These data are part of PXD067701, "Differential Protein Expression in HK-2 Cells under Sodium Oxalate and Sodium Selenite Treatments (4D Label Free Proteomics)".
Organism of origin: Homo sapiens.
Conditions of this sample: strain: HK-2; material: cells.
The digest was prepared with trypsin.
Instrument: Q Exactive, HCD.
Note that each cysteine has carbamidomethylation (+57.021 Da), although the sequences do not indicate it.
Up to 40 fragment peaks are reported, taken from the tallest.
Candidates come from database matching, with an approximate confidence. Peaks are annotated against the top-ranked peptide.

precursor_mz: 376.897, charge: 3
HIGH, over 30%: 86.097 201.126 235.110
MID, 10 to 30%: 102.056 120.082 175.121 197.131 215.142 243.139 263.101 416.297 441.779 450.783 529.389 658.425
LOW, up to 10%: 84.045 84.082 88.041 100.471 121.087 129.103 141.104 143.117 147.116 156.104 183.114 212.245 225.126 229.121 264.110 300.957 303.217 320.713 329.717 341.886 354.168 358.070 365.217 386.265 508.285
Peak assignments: {"y1": 175.121, "y2": 303.217, "y3": 416.297, "y4": 529.389, "y5": 658.425, "y5++": 329.717, "y6++": 386.265, "y7++": 450.783, "b2": 229.121, "y5-H2O++": 320.713, "y7-H2O++": 441.779, "a1": 88.041, "a2": 201.126, "imm. E-H2O": 84.045, "imm. K-NH3": 84.082, "imm. L/I": 86.097, "imm. E": 102.056}
Matches:
  DLEIELLKR | 99%
Modifications: none
Share of listed intensity explained: 60%
Bond coverage: 7 of 8
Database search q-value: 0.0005
Source protein: Protein FAM107B (FAM107B, Q9H098)
Neutral mass: 1127.669 Da
Cleavage: one end was not made by the enzyme
Order not fixed by the main ion series: D1-L2